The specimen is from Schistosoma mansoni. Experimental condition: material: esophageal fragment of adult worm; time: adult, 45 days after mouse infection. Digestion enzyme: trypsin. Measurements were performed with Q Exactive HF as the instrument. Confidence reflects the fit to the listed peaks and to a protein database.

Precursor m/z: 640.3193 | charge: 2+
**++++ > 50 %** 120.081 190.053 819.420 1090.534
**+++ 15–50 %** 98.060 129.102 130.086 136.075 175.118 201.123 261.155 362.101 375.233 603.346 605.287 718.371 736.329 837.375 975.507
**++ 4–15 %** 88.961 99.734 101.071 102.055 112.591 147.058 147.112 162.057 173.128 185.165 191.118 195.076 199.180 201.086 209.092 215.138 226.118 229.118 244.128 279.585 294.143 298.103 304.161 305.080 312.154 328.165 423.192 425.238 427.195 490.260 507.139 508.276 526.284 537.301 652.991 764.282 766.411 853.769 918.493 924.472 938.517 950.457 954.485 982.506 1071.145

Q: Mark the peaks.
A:
101.071: imm. Q
120.081: imm. F
129.102: y1-H2O
130.086: y1-NH3
136.075: imm. Y
147.112: y1
209.092: b2
244.128: y2-NH3
261.155: y2
328.165: a3
427.195: b4
537.301: y4
766.411: y6
924.472: y8

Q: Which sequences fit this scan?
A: {"(pyro)-QPFASTQYLNK": "99%"}

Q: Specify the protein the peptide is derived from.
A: SH2 domain-containing protein (A0A5K4FAP3), residues 1532 to 1542; number of other genes with the same peptide: 1.

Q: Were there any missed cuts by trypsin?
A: None.